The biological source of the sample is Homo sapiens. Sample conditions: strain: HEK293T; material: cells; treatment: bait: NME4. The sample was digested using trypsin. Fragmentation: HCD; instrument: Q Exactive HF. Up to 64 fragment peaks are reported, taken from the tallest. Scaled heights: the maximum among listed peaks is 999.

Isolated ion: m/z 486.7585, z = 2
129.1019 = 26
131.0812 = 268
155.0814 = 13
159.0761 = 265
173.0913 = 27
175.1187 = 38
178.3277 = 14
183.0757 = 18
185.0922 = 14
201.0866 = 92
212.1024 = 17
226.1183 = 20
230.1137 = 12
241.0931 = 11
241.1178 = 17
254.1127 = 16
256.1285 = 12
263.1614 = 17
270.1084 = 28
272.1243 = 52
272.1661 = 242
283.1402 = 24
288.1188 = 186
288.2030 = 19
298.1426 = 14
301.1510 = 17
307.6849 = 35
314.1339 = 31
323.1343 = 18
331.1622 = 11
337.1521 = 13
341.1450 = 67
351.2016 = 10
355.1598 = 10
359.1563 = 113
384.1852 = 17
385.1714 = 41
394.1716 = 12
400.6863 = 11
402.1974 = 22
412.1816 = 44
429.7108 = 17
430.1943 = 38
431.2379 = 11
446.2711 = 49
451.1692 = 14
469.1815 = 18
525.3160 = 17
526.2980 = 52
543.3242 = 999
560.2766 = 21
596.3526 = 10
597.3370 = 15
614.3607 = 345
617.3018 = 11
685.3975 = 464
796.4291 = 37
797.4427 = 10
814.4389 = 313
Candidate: SAEAAPGTIR (0.99)
Mods: none
Elemental formula: C40H69N13O15
Calculated mass: 971.5036 Da
Precursor error: -1.2 ppm
Intensity explained: 90%
Bond coverage: 7 of 9
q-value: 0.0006
Specificity: one end was not made by the enzyme
Order not fixed by the main ion series: S1-A2, G7-T8
Peak assignments: 131.0812 is a2, 155.0814 is internal PG, 159.0761 is b2, 173.0913 is internal AE-CO, 175.1187 is y1, 183.0757 is internal AE-H2O, 201.0866 is internal AE, 226.1183 is internal APG, 254.1127 is internal AEA-H2O, 256.1285 is internal PGT, 263.1614 is y5-H2O++, 270.1084 is b3-H2O, 272.1243 is internal AEA, 272.1661 is y5++, 288.1188 is b3, 288.2030 is y2, 307.6849 is y6++, 331.1622 is a4, 341.1450 is b4-H2O, 359.1563 is b4, 402.1974 is a5, 412.1816 is b5-H2O, 430.1943 is b5, 446.2711 is y4, 525.3160 is y5-H2O, 526.2980 is y5-NH3, 543.3242 is y5, 596.3526 is y6-H2O, 597.3370 is y6-NH3, 614.3607 is y6, 685.3975 is y7, 796.4291 is y8-H2O, 814.4389 is y8